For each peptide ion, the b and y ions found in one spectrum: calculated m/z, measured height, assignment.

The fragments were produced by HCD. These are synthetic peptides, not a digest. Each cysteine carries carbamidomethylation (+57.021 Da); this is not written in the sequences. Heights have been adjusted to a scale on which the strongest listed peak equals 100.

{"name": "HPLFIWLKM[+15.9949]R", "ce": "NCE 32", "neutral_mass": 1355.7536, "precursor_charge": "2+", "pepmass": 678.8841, "peaks": {"175.119": [14.0, "y1"], "235.119": [100.0, "b2"], "322.154": [3.0, "y2"], "348.203": [6.0, "b3"], "375.210": [2.0, "y5^2"], "431.752": [2.0, "y6^2"], "450.249": [7.0, "y3"], "495.271": [5.0, "b4"], "505.286": [8.0, "y7^2"], "561.828": [7.0, "y8^2"], "563.333": [6.0, "y4"], "608.355": [4.0, "b5"], "610.355": [60.0, "y9^2"], "749.413": [23.0, "y5"], "862.497": [13.0, "y6"], "907.519": [2.0, "b7"], "1009.565": [26.0, "y7"], "1122.649": [25.0, "y8"], "1219.702": [24.0, "y9"]}}

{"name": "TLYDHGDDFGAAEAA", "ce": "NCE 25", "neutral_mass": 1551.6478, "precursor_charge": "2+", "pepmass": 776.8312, "peaks": {"161.092": [51.0, "y2"], "215.139": [10.0, "b2"], "290.135": [12.0, "y3"], "361.172": [9.0, "y4"], "561.230": [20.0, "b10^2"], "588.234": [10.0, "y12^2"], "596.749": [100.0, "b11^2"], "632.267": [79.0, "b12^2"], "696.789": [87.0, "b13^2"], "732.307": [23.0, "b14^2"], "917.364": [13.0, "b8"], "1064.432": [27.0, "b9"], "1121.453": [33.0, "b10"], "1192.491": [98.0, "b11"], "1263.528": [73.0, "b12"], "1392.570": [41.0, "b13"]}}

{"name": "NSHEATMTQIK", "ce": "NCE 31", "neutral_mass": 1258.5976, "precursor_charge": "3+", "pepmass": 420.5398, "peaks": {"147.113": [18.0, "y1"], "245.155": [5.0, "y4^2"], "260.197": [30.0, "y2"], "310.675": [1.0, "y5^2"], "320.638": [1.0, "b6^2"], "339.141": [10.0, "b3"], "388.255": [11.0, "y3"], "468.184": [18.0, "b4"], "489.303": [100.0, "y4"], "529.769": [2.0, "y9^2"], "539.221": [21.0, "b5"], "573.285": [6.0, "y10^2"], "620.344": [44.0, "y5"], "640.269": [18.0, "b6"], "721.391": [9.0, "y6"], "792.428": [6.0, "y7"], "921.471": [8.0, "y8"]}}